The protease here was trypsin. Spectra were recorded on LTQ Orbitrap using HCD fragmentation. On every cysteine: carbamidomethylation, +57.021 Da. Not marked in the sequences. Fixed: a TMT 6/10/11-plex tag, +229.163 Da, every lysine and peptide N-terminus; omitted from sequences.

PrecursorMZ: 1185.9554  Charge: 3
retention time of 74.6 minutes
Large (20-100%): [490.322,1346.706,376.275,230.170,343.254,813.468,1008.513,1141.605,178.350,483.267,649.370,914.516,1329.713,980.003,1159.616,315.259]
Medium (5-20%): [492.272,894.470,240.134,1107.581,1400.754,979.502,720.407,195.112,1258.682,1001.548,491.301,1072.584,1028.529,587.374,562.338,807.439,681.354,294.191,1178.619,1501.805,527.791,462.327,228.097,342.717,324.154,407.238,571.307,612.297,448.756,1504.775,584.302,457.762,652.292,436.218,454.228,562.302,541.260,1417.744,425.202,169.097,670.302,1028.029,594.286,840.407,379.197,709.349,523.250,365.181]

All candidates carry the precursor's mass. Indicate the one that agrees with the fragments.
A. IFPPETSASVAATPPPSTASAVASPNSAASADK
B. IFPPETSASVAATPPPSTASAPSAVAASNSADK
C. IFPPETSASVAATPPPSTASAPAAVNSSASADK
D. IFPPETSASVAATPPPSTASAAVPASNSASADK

Option C.

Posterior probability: 99%
Ion assignments:
* 490.322 = b2+
* 1346.706 = y12+
* 376.275 = y1+
* 230.170 = tag ion
* 343.254 = b1+
* 813.468 = b5+
* 1008.513 = y8+
* 1141.605 = b9-H2O+
* 649.370 = y4+
* 914.516 = b6+
* 1329.713 = b11+
* 980.003 = y19++ M+1
* 1159.616 = b9+
* 315.259 = a1+
* 894.470 = y7+
* 240.134 = int. APA
* 1107.581 = y9+
* 1400.754 = b12+
* 979.502 = y19++
* 720.407 = y5+
* 195.112 = int. PP
* 1258.682 = b10+
* 1001.548 = b7+
* 491.301 = y2+
* 1072.584 = b8+
* 1028.529 = y20++ M+1
* 587.374 = b3+
* 562.338 = y3+
* 807.439 = y6+
* 1178.619 = y10+
* 1501.805 = b13+
* 462.327 = a2+
* 324.154 = int. PPE
* 1504.775 = y14+
* 454.228 = int. PPSTA
* 541.260 = int. PPSTAS
* 1417.744 = y13+
* 425.202 = int. PPET
* 169.097 = int. AP
* 1028.029 = y20++
* 379.197 = int. PPPS